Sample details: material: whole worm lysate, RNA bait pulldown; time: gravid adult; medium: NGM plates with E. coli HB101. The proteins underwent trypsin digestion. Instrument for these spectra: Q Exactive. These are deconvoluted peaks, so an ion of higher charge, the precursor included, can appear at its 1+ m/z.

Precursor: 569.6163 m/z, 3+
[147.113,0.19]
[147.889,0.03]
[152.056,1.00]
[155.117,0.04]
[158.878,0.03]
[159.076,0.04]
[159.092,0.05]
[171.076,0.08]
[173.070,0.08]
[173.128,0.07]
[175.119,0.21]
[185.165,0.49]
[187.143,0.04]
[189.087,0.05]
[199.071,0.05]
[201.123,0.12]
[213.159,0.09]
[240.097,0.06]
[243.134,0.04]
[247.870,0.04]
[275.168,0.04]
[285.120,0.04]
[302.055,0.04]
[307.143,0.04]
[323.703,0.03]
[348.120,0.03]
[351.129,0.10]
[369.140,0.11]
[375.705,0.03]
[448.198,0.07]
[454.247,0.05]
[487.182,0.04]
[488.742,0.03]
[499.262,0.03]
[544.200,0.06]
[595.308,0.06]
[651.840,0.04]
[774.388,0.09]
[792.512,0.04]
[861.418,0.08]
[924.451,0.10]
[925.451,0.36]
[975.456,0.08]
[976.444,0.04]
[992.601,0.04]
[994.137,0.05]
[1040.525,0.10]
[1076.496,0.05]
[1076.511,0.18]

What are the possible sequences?
* ESTSLITNSFQHQSK, 99%

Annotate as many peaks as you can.
* 147.113 = y1+
* 1076.511 = y9+
* 774.388 = y6+
* 975.456 = y8+
* 861.418 = y7+
* 595.308 = y10++
* 189.087 = a2+
* 199.071 = b2-H2O+
* 651.840 = y11++
* 499.262 = y4+

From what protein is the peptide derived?
Nuclear pore complex protein 15 (npp-15, P34343), residues 211 to 225.

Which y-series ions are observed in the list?
y1, y4, y6, y7, y8, y9, y10 and y11.